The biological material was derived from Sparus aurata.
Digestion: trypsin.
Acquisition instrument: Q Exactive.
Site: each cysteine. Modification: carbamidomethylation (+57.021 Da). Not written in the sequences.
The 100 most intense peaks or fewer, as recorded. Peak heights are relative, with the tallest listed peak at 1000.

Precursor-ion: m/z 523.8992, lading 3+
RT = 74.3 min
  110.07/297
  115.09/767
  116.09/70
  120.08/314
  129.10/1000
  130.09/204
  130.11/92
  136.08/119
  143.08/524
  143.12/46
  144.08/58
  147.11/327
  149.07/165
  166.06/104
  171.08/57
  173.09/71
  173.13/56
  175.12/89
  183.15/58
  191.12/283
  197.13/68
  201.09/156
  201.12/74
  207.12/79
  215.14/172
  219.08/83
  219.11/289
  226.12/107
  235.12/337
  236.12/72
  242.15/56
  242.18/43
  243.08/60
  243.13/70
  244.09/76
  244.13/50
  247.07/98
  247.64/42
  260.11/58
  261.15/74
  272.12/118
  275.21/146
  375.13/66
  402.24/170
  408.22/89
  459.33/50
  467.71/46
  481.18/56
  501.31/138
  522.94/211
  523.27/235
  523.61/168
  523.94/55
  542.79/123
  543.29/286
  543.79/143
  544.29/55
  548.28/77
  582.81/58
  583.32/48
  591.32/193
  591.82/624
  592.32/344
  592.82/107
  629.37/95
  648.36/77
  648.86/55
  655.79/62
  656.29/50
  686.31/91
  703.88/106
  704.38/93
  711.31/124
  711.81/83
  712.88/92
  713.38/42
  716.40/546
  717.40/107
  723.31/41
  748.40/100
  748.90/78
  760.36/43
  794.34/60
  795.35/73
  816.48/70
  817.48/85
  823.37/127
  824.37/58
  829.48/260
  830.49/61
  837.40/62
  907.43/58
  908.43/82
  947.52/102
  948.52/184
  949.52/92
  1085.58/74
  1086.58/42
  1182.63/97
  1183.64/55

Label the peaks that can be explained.
110.07 (imm(H)); 120.08 (imm(F)); 129.10 (y1-H2O); 130.09 (y1-NH3); 130.11 (y1-H2O M+1); 136.08 (imm(Y)); 147.11 (y1); 243.08 (b2-NH3); 244.13 (y2-NH3); 260.11 (b2); 261.15 (y2); 375.13 (b3); 408.22 (y3); 467.71 (y7-NH3^2); 655.79 (y10^2); 656.29 (y10^2 M+1); 686.31 (y5); 711.31 (y11-NH3^2); 711.81 (y11-NH3^2 M+1); 823.37 (y6); 824.37 (y6 M+1)

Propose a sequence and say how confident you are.
MQDMLQHYDFNK (very strong, 99%)
Probable second peptide in the scan: AAELPHMDIEALKK, 3+, precursor 522.62. Ions: 143.08 (b2); 272.12 (b3); 275.21 (y2); 459.33 (y4); 816.48 (y7); 947.52 (y8)